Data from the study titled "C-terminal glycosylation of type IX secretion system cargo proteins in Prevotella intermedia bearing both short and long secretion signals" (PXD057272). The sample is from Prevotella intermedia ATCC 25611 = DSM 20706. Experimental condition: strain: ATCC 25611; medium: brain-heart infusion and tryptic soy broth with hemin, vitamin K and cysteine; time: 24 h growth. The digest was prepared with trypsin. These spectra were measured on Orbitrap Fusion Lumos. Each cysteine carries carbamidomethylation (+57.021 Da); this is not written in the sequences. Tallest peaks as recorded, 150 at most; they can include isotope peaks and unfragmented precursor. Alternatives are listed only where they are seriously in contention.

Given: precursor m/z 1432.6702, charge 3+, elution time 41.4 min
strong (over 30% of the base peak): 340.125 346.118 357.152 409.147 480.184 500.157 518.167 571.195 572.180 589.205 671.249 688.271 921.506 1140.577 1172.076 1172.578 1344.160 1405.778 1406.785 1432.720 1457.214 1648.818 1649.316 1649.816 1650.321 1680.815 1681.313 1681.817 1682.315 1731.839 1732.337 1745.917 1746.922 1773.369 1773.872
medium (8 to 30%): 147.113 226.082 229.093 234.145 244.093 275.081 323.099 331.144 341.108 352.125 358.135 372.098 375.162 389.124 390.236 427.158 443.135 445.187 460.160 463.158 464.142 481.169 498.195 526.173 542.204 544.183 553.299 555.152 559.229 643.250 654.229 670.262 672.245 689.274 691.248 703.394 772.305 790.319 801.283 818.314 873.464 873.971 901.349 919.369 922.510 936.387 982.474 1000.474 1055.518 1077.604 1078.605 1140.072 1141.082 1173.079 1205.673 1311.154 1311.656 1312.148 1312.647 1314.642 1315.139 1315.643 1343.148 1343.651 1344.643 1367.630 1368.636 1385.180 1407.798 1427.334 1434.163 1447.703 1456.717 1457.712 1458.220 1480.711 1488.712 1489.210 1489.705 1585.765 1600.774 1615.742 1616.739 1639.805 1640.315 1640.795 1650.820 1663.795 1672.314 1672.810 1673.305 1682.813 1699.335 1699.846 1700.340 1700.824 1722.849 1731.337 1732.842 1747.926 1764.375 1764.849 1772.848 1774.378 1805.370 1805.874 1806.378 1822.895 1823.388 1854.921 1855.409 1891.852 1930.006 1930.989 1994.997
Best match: ENNCAVFTPSSIGSFGPSTPHDM(+15.99)TPQDTVQRPGTIYGVSK (0.99)
Mods: oxidation on M23 | Molecular formula: C184H283N51O64S2 | Calculated monoisotopic mass: 4294.9899 Da | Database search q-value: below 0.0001 | Observed mass: 4294.989 Da | Order taken from the database: E1-N2, P9-I12, G13-F15, P17-T19, P20-T24, P25-D27, T28-V29, P32-I35, G37-V38
Assigned peaks:
mz,ion
147.11,y1
226.08,b2-H2O
229.09,internal NN
234.15,y2
244.09,b2
275.08,internal NC
331.14,internal CAV
340.13,b3-H2O
341.11,b3-NH3
346.12,internal NCA
358.14,b3
389.12,internal NNC
390.24,y4
445.19,internal NCAV
460.16,internal NNCA
500.16,b4-H2O
518.17,b4
553.30,y5
571.20,b5-H2O
572.18,b5-NH3
589.21,b5
670.26,b6-H2O
671.25,b6-NH3
688.27,b6
689.27,b6 isotope
703.39,y13++
818.31,b7-NH3
873.46,y16++
873.97,y16++ isotope
919.37,b8-NH3
921.51,y9
922.51,y9 isotope
936.39,b8
1077.60,y10
1078.61,y10 isotope
1140.07,y21-CH4SO++
1140.58,y21-CH4SO++ isotope
1141.08,y21-CH4SO++ 2nd isotope
1172.08,y21++
1172.58,y21++ isotope
1173.08,y21++ 2nd isotope
1205.67,y11
1311.15,y25-CH4SO++
1311.66,y25-CH4SO++ isotope
1312.15,y25-CH4SO++ 2nd isotope
1312.65,y25-CH4SO++ 3rd isotope
1314.64,y24++
1315.14,y24++ isotope
1315.64,y24++ 2nd isotope
1343.15,y25++
1343.65,y25++ isotope
1344.16,y25++ 2nd isotope
1405.78,y13
1406.79,y13 isotope
1407.80,y13 2nd isotope
1456.72,y28-CH4SO++
1457.21,y28-CH4SO++ isotope
1457.71,y28-CH4SO++ 2nd isotope
1458.22,y28-CH4SO++ 3rd isotope
1488.71,y28++
1489.21,y28++ isotope
1489.71,y28++ 2nd isotope
1648.82,y32-CH4SO++
1649.32,y32-CH4SO++ isotope
1649.82,y32-CH4SO++ 2nd isotope
1650.32,y32-CH4SO++ 3rd isotope
1680.82,y32++
1681.31,y32++ isotope
1681.82,y32++ 2nd isotope
1682.32,y32++ 3rd isotope
1699.34,y33-CH4SO++
1699.85,y33-CH4SO++ isotope
1700.34,y33-CH4SO++ 2nd isotope
1731.34,y33++
1731.84,y33++ isotope
1732.34,y33++ 2nd isotope
1732.84,y33++ 3rd isotope
1745.92,y16
1746.92,y16 isotope
1747.93,y16 2nd isotope
1930.01,y18-CH4SO